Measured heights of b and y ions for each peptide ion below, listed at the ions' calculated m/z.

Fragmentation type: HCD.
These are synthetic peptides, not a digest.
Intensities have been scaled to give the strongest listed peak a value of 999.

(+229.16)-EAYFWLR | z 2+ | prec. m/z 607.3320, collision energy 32
175.119 ... 889 [y1]; 288.203 ... 60 [y2]; 359.213 ... 240 [b1];
430.250 ... 160 [b2]; 474.282 ... 50 [y3]; 593.313 ... 390 [b3];
621.351 ... 80 [y4]; 740.382 ... 999 [b4]; 784.414 ... 120 [y5];
855.451 ... 340 [y6]; 926.461 ... 709 [b5]; 1039.545 ... 350 [b6]

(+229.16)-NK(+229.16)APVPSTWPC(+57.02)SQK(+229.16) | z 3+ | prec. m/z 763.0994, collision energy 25
351.239 ... 20 [b2++]; 376.202 ... 10 [y4++]; 376.276 ... 60 [y1];
386.758 ... 90 [b3++]; 424.729 ... 509 [y5++]; 435.284 ... 20 [b4++];
484.818 ... 679 [b5++]; 504.334 ... 30 [y2]; 517.768 ... 110 [y6++];
533.345 ... 10 [b6++]; 576.861 ... 90 [b7++]; 591.366 ... 80 [y3];
627.385 ... 370 [b8++]; 660.334 ... 240 [y9++]; 701.471 ... 10 [b2];
709.869 ... 130 [y10++]; 720.424 ... 869 [b9++]; 751.397 ... 110 [y4];
772.508 ... 40 [b3]; 848.450 ... 999 [y5]; 848.966 ... 40 [b11++];
892.482 ... 30 [b12++]; 956.511 ... 40 [b13++]; 968.629 ... 210 [b5];
972.542 ... 20 [y13++]; 1034.529 ... 90 [y6]; 1135.577 ... 40 [y7];
1152.714 ... 30 [b7]; 1222.609 ... 30 [y8]; 1253.762 ... 70 [b8];
1319.661 ... 240 [y9]; 1439.841 ... 140 [b9]; 1515.783 ... 10 [y11]

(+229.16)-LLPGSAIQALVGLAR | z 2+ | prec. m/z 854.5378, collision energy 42
175.119 ... 200 [y1]; 246.156 ... 30 [y2]; 343.254 ... 999 [b1];
416.262 ... 70 [y4]; 456.338 ... 360 [b2]; 515.330 ... 50 [y5];
628.414 ... 40 [y6]; 697.445 ... 40 [b5]; 699.451 ... 60 [y7];
768.482 ... 170 [b6]; 827.510 ... 70 [y8]; 881.566 ... 50 [b7];
940.594 ... 40 [y9]; 1009.624 ... 40 [b8]; 1011.631 ... 30 [y10];
1080.661 ... 20 [b9]; 1155.684 ... 60 [y12]; 1252.737 ... 420 [y13];
1365.821 ... 90 [y14]

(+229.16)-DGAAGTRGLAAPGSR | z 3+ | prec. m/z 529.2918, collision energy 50
175.119 ... 999 [y1]; 208.616 ... 80 [y4++]; 262.151 ... 100 [y2];
319.172 ... 130 [y3]; 345.197 ... 509 [b1]; 402.219 ... 410 [b2];
416.225 ... 809 [y4]; 429.735 ... 160 [b7++]; 458.246 ... 140 [b8++];
473.256 ... 939 [b3]; 487.262 ... 390 [y5]; 514.788 ... 210 [b9++];
521.791 ... 40 [y11++]; 544.293 ... 559 [b4]; 550.307 ... 430 [b10++];
557.310 ... 50 [y12++]; 558.299 ... 609 [y6]; 585.825 ... 170 [b11++];
601.314 ... 480 [b5]; 621.339 ... 280 [y14++]; 662.862 ... 50 [b13++];
671.383 ... 130 [y7]; 702.362 ... 190 [b6]; 728.405 ... 549 [y8];
915.485 ... 30 [b8]

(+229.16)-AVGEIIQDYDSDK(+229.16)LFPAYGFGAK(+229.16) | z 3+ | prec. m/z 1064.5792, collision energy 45
301.207 ... 719 [b1]; 376.276 ... 340 [y1]; 400.276 ... 290 [b2];
447.313 ... 110 [y2]; 457.297 ... 240 [b3]; 504.334 ... 250 [y3];
586.340 ... 999 [b4]; 651.403 ... 80 [y4]; 699.424 ... 380 [b5];
708.424 ... 180 [y5]; 812.508 ... 130 [b6]; 871.488 ... 130 [y6];
940.567 ... 50 [b7]; 942.525 ... 60 [y7]; 947.004 ... 30 [b13++];
1039.577 ... 200 [y8]; 1055.593 ... 120 [b8]; 1186.646 ... 50 [y9];
1333.684 ... 30 [b10]

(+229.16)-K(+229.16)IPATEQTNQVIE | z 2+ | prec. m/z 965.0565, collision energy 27
261.145 ... 30 [y2]; 488.271 ... 10 [y4]; 549.850 ... 20 [b6++];
587.428 ... 60 [b1]; 613.879 ... 50 [b7++]; 664.403 ... 80 [b8++];
700.512 ... 130 [b2]; 721.424 ... 200 [b9++]; 785.454 ... 999 [b10++];
834.988 ... 889 [b11++]; 868.602 ... 30 [b4]; 891.530 ... 350 [b12++];
969.650 ... 20 [b5]; 1098.692 ... 30 [b6]; 1226.751 ... 40 [b7];
1229.601 ... 20 [y11]; 1327.799 ... 20 [b8]; 1441.842 ... 20 [b9]

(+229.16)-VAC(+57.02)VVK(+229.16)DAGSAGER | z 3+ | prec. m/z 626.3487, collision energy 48
175.119 ... 999 [y1]; 181.095 ... 10 [y3++]; 304.162 ... 60 [y2];
329.239 ... 629 [b1]; 361.183 ... 80 [y3]; 400.276 ... 360 [b2];
432.220 ... 90 [y4]; 519.252 ... 50 [y5]; 558.354 ... 30 [b6++];
560.306 ... 440 [b3]; 576.274 ... 90 [y6]; 615.868 ... 120 [b7++];
647.311 ... 689 [y7]; 651.386 ... 20 [b8++]; 659.375 ... 210 [b4];
679.897 ... 30 [b9++]; 723.413 ... 30 [b10++]; 739.385 ... 20 [y12++];
758.443 ... 100 [b5]; 762.338 ... 90 [y8]; 774.904 ... 10 [y13++];
1119.596 ... 20 [y9]; 1218.664 ... 10 [y10]

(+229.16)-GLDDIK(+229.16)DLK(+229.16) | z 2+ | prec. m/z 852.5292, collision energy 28
287.192 ... 110 [b1]; 376.276 ... 420 [y1]; 400.276 ... 110 [b2];
481.326 ... 60 [y4++]; 489.360 ... 999 [y2]; 515.303 ... 480 [b3];
537.868 ... 500 [y5++]; 550.839 ... 40 [b6++]; 595.381 ... 390 [y6++];
604.387 ... 150 [y3]; 608.353 ... 460 [b7++]; 630.330 ... 629 [b4];
652.895 ... 50 [y7++]; 664.895 ... 60 [b8++]; 709.437 ... 60 [y8++];
743.414 ... 90 [b5]; 961.645 ... 170 [y4]; 1074.729 ... 370 [y5];
1100.672 ... 110 [b6]; 1189.756 ... 310 [y6]; 1215.698 ... 749 [b7];
1304.783 ... 90 [y7]; 1328.783 ... 140 [b8]; 1417.867 ... 40 [y8]

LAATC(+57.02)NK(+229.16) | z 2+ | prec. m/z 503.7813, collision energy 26
185.128 ... 859 [b2]; 256.166 ... 330 [b3]; 357.213 ... 140 [b4];
376.202 ... 799 [y4++]; 376.276 ... 480 [y1]; 411.721 ... 779 [y5++];
447.239 ... 160 [y6++]; 490.319 ... 699 [y2]; 650.349 ... 999 [y3];
751.397 ... 619 [y4]; 822.434 ... 250 [y5]